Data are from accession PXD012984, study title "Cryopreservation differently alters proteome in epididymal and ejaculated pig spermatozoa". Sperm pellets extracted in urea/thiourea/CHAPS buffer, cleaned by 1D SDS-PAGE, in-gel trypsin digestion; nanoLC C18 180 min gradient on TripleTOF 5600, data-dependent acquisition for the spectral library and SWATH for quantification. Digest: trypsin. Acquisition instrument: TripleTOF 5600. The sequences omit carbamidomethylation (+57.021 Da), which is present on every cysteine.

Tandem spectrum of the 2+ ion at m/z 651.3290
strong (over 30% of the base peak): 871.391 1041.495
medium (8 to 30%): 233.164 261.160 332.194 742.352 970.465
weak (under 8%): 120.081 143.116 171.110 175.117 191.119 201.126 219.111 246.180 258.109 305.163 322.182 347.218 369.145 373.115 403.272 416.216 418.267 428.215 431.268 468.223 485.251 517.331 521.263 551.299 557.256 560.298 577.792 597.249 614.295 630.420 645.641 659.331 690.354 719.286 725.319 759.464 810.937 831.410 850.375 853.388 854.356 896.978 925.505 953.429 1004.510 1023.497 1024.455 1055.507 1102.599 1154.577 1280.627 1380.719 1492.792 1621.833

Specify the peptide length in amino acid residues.
Residues: 10.

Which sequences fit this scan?
FIAVEQEYFR (99%)

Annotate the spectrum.
175.117 (y(1)), 322.182 (y(2)), 485.251 (y(3)), 614.295 (y(4)), 742.352 (y(5)), 871.391 (y(6)), 970.465 (y(7)), 1041.495 (y(8)), 521.263 (y(8)(2+)), 1154.577 (y(9)), 577.792 (y(9)(2+)), 261.160 (b(2)), 332.194 (b(3)), 431.268 (b(4)), 560.298 (b(5)), 305.163 (y(2)-NH3), 468.223 (y(3)-NH3), 725.319 (y(5)-NH3), 853.388 (y(6)-H2O), 854.356 (y(6)-NH3), 953.429 (y(7)-NH3), 1023.497 (y(8)-H2O), 1024.455 (y(8)-NH3), 233.164 (a(2)), 403.272 (a(4)), 143.116 (internal AV-CO), 171.110 (internal AV), 258.109 (internal EQ), 428.215 (internal AVEQ), 120.081 (imm(F))

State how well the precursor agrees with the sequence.
The m/z calculates to 651.3299, so the error is -1.3 ppm.

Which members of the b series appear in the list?
b2, b3, b4 and b5.